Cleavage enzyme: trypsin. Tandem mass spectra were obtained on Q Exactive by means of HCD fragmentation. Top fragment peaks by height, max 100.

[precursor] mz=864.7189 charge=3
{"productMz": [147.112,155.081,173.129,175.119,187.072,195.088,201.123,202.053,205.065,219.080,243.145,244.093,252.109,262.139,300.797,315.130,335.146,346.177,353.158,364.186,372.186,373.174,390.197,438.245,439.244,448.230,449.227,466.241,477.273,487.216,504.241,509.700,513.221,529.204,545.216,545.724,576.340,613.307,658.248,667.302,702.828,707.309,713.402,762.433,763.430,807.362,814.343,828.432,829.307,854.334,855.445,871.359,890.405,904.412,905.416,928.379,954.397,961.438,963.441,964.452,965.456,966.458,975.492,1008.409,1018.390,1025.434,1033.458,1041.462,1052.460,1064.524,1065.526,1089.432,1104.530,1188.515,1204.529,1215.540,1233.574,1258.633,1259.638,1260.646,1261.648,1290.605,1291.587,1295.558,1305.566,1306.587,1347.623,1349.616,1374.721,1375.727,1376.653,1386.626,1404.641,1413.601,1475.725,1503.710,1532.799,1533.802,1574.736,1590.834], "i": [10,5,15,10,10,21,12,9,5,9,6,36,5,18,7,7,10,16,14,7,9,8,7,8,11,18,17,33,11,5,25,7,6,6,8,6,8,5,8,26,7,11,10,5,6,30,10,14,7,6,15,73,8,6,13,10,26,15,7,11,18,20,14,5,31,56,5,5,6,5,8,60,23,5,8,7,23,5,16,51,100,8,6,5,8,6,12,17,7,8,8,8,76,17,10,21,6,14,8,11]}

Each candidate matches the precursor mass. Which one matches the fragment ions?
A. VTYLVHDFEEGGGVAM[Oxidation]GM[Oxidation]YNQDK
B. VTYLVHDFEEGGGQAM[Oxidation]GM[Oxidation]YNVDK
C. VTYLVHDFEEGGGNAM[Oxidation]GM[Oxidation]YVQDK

Pick A, VTYLVHDFEEGGGVAM[Oxidation]GM[Oxidation]YNQDK. The b and y ions that match come to 27 for A, 17 for B and 18 for C.

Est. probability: 99%
Annotated peaks: 147.112 is y1; 173.129 is a2; 187.072 is internal EG; 201.123 is b2; 205.065 is internal M[Oxidation]G; 219.080 is internal AM[Oxidation]; 244.093 is internal QD; 262.139 is y2; 346.177 is b3-H2O; 364.186 is b3; 372.186 is y3-H2O; 373.174 is y3-NH3; 390.197 is y3; 477.273 is b4; 487.216 is y4-NH3; 504.241 is y4; 509.700 is y8²⁺; 513.221 is y9-CH4SO²⁺; 529.204 is internal HDFE; 545.216 is y9²⁺; 576.340 is b5; 667.302 is y5; 702.828 is b13²⁺; 713.402 is b6; 807.362 is y7-CH4SO; 814.343 is y6; 828.432 is b7; 854.334 is y7-NH3; 871.359 is y7; 954.397 is y8-CH4SO; 975.492 is b8; 1018.390 is y8; 1025.434 is y9-CH4SO; 1089.432 is y9; 1104.530 is b9; 1188.515 is y10; 1233.574 is b10; 1290.605 is b11; 1295.558 is y13-CH4SO; 1347.623 is b12; 1376.653 is a13; 1386.626 is b13-H2O; 1404.641 is b13; 1503.710 is b14; 1574.736 is b15